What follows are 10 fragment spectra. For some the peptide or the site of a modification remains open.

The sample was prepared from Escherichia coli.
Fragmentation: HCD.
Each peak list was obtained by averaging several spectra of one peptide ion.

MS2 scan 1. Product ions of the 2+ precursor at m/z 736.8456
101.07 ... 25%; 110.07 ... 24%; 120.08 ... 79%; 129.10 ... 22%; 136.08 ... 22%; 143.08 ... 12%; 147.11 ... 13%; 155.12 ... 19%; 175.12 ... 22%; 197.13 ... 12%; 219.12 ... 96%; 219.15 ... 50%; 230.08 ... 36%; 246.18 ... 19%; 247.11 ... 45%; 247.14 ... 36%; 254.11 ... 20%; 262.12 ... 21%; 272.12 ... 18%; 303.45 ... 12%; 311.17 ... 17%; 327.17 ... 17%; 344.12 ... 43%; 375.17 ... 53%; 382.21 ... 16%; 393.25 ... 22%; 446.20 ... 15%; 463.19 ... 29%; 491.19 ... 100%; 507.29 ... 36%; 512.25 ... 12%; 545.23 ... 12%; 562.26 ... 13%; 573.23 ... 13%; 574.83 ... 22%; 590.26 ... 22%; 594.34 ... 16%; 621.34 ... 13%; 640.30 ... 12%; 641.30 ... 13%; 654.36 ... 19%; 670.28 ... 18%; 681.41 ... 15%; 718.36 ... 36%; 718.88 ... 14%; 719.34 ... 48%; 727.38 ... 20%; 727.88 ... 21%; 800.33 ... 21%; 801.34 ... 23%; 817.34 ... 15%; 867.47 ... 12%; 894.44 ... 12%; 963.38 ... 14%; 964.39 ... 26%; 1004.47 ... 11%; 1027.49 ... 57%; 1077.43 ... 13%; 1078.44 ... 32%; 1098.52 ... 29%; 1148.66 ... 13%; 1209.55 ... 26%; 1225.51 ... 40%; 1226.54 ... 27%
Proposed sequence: M(ox)VQAPIFHVNADD
Probability correct: 90%
Mods: oxidation on M1; Elemental formula: C64H97N17O21S; Calculated monoisotopic mass: 1471.6766 Da
Peak assignments: immonium Q at 101.07 | immonium H at 110.07 | immonium F at 120.08 | a2 at 219.12 | b2 at 247.11 | b3-CH4SO at 311.17 | b3 at 375.17 | b4-CH4SO at 382.21 | b4 at 446.20 | int PIFHV at 594.34 | y6 at 670.28 | y7-NH3 at 800.33 | y7 at 817.34 | y9 at 1027.49 | y10 at 1098.52 | y11-NH3 at 1209.55

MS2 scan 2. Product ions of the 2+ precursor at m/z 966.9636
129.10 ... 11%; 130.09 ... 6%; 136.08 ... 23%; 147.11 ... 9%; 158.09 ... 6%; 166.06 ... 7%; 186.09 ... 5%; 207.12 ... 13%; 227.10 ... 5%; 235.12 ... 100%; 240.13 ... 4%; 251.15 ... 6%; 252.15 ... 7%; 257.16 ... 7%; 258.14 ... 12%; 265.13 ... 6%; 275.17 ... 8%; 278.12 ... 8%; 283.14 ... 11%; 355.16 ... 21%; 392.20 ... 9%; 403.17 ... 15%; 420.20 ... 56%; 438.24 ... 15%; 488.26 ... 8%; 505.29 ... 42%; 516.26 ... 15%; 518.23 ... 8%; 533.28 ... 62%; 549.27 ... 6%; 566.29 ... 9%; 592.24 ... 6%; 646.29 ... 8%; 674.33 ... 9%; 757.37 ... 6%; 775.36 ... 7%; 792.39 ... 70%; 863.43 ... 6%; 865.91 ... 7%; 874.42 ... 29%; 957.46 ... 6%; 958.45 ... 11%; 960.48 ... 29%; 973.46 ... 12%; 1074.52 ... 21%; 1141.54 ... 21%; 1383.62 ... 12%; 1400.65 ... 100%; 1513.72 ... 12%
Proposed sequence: NAPHLPNDNPAPEQYQK
Probability correct: 99%
Mods: none; Elemental formula: C84H125N25O28; Calculated monoisotopic mass: 1931.9126 Da
Peak assignments: y1-H2O at 129.10 | y1-NH3 at 130.09 | immonium Y at 136.08 | y1 at 147.11 | a2 at 158.09 | b2 at 186.09 | int PH-CO at 207.12 | int PE at 227.10 | int PH at 235.12 | int HL at 251.15 | y2-H2O at 257.16 | y2-NH3 at 258.14 | b3-H2O at 265.13 | y2 at 275.17 | b3 at 283.14 | int PEQ at 355.16 | a4 at 392.20 | b4-NH3 at 403.17 | b4 at 420.20 | y3 at 438.24 | a5 at 505.29 | b5-NH3 at 516.26 | int PEQY at 518.23 | b5 at 533.28 | y4-NH3 at 549.27 | y4 at 566.29 | int PEQYQ at 646.29 | int PHLPND at 674.33 | y13²⁺ at 757.37 | y6-NH3 at 775.36 | y6 at 792.39 | y7 at 863.43 | y15-NH3²⁺ at 865.91 | y15²⁺ at 874.42 | p-NH3²⁺ at 958.45 | y8 at 960.48 | y9 at 1074.52 | b11 at 1141.54 | y12-NH3 at 1383.62 | y12 at 1400.65 | y13 at 1513.72

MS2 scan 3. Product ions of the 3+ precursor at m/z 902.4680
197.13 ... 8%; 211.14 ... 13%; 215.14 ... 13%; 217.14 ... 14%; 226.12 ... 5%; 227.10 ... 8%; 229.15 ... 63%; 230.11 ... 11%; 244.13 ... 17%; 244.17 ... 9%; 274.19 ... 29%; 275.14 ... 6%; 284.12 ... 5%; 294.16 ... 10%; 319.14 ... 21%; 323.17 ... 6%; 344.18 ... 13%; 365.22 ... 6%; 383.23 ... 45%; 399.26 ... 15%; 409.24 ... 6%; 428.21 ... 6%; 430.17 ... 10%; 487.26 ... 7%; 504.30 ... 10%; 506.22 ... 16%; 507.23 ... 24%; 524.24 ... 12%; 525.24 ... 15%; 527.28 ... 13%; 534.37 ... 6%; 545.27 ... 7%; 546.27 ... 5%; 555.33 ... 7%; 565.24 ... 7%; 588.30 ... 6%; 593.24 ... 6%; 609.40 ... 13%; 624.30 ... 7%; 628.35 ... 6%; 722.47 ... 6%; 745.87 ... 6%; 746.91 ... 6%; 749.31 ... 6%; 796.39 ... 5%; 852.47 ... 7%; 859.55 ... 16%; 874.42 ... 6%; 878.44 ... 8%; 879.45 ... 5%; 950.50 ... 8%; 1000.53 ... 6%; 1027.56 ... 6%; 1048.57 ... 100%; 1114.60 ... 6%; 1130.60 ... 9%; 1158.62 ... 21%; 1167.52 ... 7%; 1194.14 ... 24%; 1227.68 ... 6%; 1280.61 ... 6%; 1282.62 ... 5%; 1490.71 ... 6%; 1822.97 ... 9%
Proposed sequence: NGFAGYPVVTEENELVGIITGRDVR
Probability correct: 60%
Peak assignments: y2 at 274.19 | b3 at 319.14 | b5-NH3 at 430.17 | b6-NH3 at 593.24 | y17²⁺ at 950.50 | y19²⁺ at 1048.57 | y21²⁺ at 1158.62 | y22²⁺ at 1194.14

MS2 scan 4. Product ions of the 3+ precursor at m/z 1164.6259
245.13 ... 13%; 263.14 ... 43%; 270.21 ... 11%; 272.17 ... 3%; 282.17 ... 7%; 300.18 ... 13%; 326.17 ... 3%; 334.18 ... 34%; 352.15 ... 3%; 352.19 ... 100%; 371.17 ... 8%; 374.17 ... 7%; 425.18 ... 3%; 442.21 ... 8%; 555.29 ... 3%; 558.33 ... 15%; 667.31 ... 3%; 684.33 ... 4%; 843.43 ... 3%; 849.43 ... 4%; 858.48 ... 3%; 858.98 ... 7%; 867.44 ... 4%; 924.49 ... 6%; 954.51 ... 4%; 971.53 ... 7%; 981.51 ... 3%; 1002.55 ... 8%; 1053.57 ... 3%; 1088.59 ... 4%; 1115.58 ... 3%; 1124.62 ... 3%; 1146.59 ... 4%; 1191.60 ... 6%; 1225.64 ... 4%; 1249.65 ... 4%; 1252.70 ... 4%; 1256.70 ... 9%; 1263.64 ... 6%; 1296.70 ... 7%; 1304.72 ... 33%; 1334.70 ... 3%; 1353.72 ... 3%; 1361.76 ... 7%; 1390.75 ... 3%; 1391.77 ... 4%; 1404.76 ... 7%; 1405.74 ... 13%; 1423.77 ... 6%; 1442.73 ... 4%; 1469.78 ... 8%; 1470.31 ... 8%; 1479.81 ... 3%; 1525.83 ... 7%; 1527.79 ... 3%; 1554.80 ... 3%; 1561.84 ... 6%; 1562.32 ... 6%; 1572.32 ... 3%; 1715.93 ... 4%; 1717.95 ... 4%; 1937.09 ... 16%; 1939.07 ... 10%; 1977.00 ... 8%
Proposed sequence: NANAALESLPEFANLPVEELITKLDQLPADKK
Probability correct: 90%
Mods: none; Elemental formula: C156H255N39O51; Calculated monoisotopic mass: 3490.8559 Da
Peak assignments: int PVE at 326.17 | b4 at 371.17 | int PEF at 374.17 | b5-NH3 at 425.18 | b5 at 442.21 | b6 at 555.29 | y5 at 558.33 | b7-NH3 at 667.31 | b7 at 684.33 | b9-NH3 at 867.44 | b10 at 981.51 | y11 at 1256.70 | y23²⁺ at 1304.72 | y25²⁺ at 1404.76 | b14 at 1442.73 | y27²⁺ at 1525.83 | y17 at 1937.09

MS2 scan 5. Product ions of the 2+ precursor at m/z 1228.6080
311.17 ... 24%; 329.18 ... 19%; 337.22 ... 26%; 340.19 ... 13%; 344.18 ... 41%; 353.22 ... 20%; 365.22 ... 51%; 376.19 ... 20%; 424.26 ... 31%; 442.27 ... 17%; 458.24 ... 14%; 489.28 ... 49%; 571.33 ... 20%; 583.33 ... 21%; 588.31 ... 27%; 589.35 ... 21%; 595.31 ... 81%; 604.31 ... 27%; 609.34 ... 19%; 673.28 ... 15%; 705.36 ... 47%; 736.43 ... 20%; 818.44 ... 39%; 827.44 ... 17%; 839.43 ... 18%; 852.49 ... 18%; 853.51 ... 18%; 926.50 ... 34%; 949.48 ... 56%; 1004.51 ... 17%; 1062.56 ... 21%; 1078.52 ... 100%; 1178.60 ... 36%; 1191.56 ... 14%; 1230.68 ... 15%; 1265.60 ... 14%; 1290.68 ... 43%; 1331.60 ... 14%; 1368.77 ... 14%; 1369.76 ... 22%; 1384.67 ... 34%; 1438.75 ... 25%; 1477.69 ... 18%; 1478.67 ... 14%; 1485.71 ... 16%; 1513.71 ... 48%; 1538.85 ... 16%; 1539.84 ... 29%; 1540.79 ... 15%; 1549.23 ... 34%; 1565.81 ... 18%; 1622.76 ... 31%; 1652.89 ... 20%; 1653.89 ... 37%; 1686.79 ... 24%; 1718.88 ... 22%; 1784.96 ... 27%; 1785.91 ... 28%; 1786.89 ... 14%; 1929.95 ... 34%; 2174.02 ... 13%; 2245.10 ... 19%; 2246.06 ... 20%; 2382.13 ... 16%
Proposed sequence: MSDPELMNGLNYELLFLESLK
Probability correct: 90%
Mods: none; Elemental formula: C110H174N24O35S2; Calculated monoisotopic mass: 2455.2015 Da
Peak assignments: y5-H2O at 571.33 | y5 at 589.35 | b6 at 673.28 | y6 at 736.43 | y14-NH3²⁺ at 818.44 | y17-H2O²⁺ at 1004.51 | y11 at 1368.77 | y11 M+1 at 1369.76 | y13 at 1538.85 | y13 M+1 at 1539.84 | y14 at 1652.89 | y14 M+1 at 1653.89

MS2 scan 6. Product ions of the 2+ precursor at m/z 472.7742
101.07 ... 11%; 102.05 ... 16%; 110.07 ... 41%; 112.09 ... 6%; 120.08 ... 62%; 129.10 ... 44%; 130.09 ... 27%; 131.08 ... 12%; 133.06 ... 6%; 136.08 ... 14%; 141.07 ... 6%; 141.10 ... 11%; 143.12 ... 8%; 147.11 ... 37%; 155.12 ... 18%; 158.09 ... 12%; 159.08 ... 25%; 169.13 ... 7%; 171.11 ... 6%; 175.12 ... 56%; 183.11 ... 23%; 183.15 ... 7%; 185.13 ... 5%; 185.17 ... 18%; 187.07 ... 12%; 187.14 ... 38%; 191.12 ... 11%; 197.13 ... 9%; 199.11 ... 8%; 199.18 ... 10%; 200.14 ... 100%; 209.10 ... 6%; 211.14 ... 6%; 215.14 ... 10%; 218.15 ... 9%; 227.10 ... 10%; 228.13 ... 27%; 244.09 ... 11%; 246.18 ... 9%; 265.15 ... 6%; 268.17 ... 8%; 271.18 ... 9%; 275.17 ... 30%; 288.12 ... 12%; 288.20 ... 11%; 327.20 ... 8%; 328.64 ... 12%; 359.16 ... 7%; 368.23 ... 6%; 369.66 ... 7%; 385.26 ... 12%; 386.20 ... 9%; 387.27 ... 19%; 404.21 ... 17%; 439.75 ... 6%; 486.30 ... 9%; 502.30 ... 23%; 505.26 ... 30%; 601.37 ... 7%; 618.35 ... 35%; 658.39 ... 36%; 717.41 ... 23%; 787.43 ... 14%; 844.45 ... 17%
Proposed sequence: NLVLTEGAK
Probability correct: 99%
Mods: none; Elemental formula: C41H73N11O14; Calculated monoisotopic mass: 943.5338 Da
Peak assignments: immonium E at 102.05 | y1-H2O at 129.10 | y1-NH3 at 130.09 | y1 at 147.11 | a2 at 200.14 | y2 at 218.15 | b2 at 228.13 | y3 at 275.17 | int TEG at 288.12 | b3 at 327.20 | int TEGA at 359.16 | y4-H2O at 386.20 | y4 at 404.21 | y5 at 505.26 | y6 at 618.35 | y7 at 717.41

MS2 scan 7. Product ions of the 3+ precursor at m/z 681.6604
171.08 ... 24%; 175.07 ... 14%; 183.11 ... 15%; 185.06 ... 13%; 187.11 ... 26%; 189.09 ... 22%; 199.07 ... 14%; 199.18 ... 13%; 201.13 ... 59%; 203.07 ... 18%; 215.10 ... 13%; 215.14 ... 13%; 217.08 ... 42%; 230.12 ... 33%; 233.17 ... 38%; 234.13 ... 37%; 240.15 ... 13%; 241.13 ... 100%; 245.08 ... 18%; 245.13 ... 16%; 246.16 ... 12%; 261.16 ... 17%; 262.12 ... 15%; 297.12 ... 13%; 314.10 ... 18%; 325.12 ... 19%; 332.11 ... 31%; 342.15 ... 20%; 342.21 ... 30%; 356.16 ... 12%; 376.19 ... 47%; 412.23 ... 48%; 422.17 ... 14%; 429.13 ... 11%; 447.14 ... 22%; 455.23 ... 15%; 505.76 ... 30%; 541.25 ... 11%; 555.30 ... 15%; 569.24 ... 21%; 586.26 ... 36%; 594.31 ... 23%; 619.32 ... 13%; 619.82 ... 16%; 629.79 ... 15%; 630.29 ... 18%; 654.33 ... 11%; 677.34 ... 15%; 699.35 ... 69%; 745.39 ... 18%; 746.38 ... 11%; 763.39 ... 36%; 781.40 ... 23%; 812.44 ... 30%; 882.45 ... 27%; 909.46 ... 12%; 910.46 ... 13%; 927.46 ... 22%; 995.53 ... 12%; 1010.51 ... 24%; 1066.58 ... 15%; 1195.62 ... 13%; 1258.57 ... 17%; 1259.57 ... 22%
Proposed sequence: N(deam)FDIDELEALHQELEAR
Probability correct: 90%
Mods: deamidation on N1; Elemental formula: C88H135N23O33; Calculated monoisotopic mass: 2041.9593 Da
Peak assignments: y2 at 246.16 | y15³⁺ at 594.31 | y6 at 745.39 | y7 at 882.45 | y8 at 995.53 | y9 at 1066.58 | y10 at 1195.62

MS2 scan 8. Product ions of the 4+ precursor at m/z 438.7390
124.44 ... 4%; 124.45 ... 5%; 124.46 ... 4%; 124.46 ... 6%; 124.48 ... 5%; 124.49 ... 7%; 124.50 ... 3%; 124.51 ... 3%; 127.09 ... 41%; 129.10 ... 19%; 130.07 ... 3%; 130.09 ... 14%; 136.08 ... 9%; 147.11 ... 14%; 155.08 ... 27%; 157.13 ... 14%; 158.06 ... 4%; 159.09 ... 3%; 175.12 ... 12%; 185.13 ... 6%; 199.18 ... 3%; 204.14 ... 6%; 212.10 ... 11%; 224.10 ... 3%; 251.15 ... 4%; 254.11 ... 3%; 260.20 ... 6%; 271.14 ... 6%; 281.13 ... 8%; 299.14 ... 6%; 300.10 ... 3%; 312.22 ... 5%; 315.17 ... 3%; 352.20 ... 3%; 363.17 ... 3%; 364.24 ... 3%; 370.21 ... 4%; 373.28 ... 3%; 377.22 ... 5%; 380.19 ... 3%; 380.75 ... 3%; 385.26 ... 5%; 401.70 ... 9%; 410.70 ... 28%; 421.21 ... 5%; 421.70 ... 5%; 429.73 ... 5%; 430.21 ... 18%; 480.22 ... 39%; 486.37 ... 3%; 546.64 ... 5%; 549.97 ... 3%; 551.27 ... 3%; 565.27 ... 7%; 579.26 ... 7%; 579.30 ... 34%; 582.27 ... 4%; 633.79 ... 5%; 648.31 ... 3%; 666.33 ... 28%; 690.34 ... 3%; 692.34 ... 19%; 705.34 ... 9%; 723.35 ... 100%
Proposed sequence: NWRDKYEHHLLLK
Probability correct: 90%
Mods: none; Elemental formula: C81H122N24O20; Calculated monoisotopic mass: 1750.9267 Da
Peak assignments: y1-H2O at 129.10 | y1-NH3 at 130.09 | immonium Y at 136.08 | y1 at 147.11 | immonium W at 159.09 | y2 at 260.20 | y5²⁺ at 312.22 | y3 at 373.28 | y6²⁺ at 380.75 | y4 at 486.37 | y12³⁺ at 546.64 | b8²⁺ at 565.27 | b9²⁺ at 633.79 | b10²⁺ at 690.34

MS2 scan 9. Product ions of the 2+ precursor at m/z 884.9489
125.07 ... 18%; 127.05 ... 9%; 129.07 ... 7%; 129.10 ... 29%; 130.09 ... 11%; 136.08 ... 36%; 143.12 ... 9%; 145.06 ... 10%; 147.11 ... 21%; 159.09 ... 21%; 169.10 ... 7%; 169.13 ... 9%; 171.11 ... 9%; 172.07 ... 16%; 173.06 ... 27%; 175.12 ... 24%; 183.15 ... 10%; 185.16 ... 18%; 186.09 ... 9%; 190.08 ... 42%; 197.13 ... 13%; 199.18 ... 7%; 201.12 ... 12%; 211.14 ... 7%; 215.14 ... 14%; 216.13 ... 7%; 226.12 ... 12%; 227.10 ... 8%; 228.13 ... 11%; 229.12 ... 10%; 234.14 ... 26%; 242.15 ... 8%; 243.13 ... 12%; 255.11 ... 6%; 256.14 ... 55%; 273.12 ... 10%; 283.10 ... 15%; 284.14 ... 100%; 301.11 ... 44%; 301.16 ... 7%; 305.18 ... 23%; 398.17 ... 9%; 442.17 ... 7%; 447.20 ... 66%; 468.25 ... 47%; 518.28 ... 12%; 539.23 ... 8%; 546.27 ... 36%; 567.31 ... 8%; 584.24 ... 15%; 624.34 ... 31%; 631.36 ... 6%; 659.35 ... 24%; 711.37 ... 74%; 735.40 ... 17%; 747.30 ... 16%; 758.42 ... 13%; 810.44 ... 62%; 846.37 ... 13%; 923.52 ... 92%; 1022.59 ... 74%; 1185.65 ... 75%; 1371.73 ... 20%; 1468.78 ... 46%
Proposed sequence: N(deam)GQPWYVLVSGVYASK
Probability correct: 99%
Mods: deamidation on N1; Elemental formula: C83H121N19O24; Calculated monoisotopic mass: 1767.8832 Da
Peak assignments: y1-H2O at 129.10 | y1-NH3 at 130.09 | immonium Y at 136.08 | a2 at 145.06 | y1 at 147.11 | immonium W at 159.09 | b2 at 173.06 | int GQ at 186.09 | y2-H2O at 216.13 | int QP at 226.12 | y2 at 234.14 | int PW-CO at 256.14 | a3 at 273.12 | b3-H2O at 283.10 | int PW at 284.14 | b3 at 301.11 | y3 at 305.18 | b4 at 398.17 | int PWY at 447.20 | y4 at 468.25 | int PWYV at 546.27 | y5 at 567.31 | b5 at 584.24 | y6 at 624.34 | int PWYVL at 659.35 | y7 at 711.37 | b6 at 747.30 | int PWYVLV at 758.42 | y8 at 810.44 | b7 at 846.37 | y9 at 923.52 | y10 at 1022.59 | y11 at 1185.65 | y12 at 1371.73 | y13 at 1468.78

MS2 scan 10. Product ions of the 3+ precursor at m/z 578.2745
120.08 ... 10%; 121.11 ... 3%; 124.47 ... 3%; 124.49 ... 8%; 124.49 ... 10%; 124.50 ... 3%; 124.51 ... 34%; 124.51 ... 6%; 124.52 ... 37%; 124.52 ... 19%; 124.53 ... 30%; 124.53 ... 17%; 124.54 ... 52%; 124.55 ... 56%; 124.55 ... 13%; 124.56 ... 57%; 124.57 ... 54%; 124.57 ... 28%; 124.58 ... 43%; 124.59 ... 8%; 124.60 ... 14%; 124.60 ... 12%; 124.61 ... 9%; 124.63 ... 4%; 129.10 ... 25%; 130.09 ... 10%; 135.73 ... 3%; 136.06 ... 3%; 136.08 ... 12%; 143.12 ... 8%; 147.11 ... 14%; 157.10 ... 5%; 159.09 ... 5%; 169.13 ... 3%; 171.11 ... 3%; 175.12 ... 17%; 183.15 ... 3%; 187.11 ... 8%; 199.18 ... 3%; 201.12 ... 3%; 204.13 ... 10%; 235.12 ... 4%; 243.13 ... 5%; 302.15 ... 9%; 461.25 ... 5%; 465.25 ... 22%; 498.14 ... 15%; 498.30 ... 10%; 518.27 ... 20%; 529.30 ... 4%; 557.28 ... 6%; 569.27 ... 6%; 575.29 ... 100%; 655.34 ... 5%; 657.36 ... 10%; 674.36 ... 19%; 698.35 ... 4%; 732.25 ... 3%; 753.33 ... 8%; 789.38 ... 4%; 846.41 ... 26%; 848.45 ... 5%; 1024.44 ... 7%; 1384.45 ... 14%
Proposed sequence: MTKY(ph)ALVGDVGGTNAR
Probability correct: 80%
Other contenders: MT(ph)KYALVGDVGGTNAR, probability 5%
The site of the modification is ambiguous.
Peak assignments, assuming the first: immonium Y at 136.08 | y1 at 175.12 | y4 at 461.25 | y5 at 518.27 | y6-H2O at 557.28 | y6 at 575.29 | y7 at 674.36 | y8 at 789.38 | y9 at 846.41